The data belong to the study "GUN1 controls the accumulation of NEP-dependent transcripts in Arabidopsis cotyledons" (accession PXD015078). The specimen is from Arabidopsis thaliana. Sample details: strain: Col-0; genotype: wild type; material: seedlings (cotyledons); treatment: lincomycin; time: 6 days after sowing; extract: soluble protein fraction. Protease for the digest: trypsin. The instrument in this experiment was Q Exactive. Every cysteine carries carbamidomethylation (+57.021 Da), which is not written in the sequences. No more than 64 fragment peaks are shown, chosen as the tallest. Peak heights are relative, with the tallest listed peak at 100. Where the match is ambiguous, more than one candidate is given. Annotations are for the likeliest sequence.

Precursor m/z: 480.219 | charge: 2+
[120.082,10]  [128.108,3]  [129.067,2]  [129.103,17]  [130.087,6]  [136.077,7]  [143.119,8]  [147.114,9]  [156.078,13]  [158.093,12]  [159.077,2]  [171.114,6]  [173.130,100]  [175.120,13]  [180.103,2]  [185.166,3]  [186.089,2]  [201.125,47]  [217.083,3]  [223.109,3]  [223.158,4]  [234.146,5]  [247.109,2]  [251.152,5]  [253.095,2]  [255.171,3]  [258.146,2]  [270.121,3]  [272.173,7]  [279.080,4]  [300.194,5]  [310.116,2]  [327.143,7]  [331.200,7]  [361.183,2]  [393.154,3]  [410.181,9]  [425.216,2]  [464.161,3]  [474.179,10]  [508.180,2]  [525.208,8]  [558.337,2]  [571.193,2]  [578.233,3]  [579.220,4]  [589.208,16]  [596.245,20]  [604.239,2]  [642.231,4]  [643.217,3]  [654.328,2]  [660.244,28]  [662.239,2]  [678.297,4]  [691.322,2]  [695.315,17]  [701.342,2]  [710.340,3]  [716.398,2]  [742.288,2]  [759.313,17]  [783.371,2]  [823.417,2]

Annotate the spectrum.
156.078 (y1), 270.121 (y2), 327.143 (y3), 474.179 (y4), 589.208 (y5), 660.244 (y6), 759.313 (y7), 201.125 (b2), 300.194 (b3), 253.095 (y2-17), 310.116 (y3-17), 410.181 (y4-64), 525.208 (y5-64), 571.193 (y5-18), 596.245 (y6-64), 642.231 (y6-18), 643.217 (y6-17), 695.315 (y7-64), 742.288 (y7-17), 173.130 (a2), 143.119 (internal VA-28), 171.114 (internal VA)

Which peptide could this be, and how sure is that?
SLVADM[Oxidation]GNH [very high, 99%]

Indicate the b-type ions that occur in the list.
b2 and b3.

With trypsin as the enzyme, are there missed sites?
It has none.